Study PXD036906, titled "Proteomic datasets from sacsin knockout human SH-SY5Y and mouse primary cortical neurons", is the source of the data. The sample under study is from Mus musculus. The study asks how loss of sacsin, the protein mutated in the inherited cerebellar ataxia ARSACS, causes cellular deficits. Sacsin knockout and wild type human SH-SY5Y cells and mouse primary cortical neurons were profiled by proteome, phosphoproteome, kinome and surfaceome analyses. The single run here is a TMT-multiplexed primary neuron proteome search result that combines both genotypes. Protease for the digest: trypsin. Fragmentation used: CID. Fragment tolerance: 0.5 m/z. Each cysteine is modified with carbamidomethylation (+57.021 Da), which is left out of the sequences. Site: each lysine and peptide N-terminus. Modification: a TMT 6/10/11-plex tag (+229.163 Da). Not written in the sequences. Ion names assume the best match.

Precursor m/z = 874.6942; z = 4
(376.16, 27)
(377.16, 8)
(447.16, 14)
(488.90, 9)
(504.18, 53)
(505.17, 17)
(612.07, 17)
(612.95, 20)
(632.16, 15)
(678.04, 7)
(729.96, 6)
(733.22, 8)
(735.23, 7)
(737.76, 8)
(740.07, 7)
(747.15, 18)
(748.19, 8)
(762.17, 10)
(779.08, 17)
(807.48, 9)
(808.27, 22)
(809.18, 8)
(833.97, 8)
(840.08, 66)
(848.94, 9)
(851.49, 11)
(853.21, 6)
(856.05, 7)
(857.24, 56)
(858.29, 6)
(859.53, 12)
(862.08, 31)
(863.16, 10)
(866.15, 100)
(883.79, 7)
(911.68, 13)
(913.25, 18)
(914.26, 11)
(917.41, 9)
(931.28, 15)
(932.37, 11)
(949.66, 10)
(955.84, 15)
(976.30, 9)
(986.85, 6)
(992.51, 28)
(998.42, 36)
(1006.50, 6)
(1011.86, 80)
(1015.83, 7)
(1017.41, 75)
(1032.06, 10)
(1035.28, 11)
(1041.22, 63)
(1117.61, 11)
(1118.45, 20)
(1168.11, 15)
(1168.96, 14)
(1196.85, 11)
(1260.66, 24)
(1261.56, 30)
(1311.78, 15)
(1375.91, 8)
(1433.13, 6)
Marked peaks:
376.16 y1
447.16 y2
504.18 y3
632.16 y4
747.15 y5
976.30 y7
488.90 y7^2+
737.76 y12^2+
862.08 y21^3+
913.25 b6
851.49 b13^2+
931.28 b14^2+
1011.86 b15^2+
1117.61 b17^2+
1168.11 b18^2+
1196.85 b19^2+
1260.66 b20^2+
1433.13 b23^2+
857.24 y6-H2O
992.51 b7-H2O
377.16 y1 iso1
505.17 y3 iso1
748.19 y5 iso1
914.26 b6 iso1
Interpretation: LLLGWTPGRPFFSCCPDTGQTQDQGAK
Certainty: 99%
Modifications: only the fixed ones
Calculated mass: 3494.7481 Da
Precursor mass error: -0.1 ppm
Share of listed intensity explained: 41%
Bonds covered: 13 of 26
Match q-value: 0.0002
Protein match: 2-(3-amino-3-carboxypropyl)histidine synthase subunit 2 (Dph2, Q9CR25)
Protein positions: 237-263
Species: Mus musculus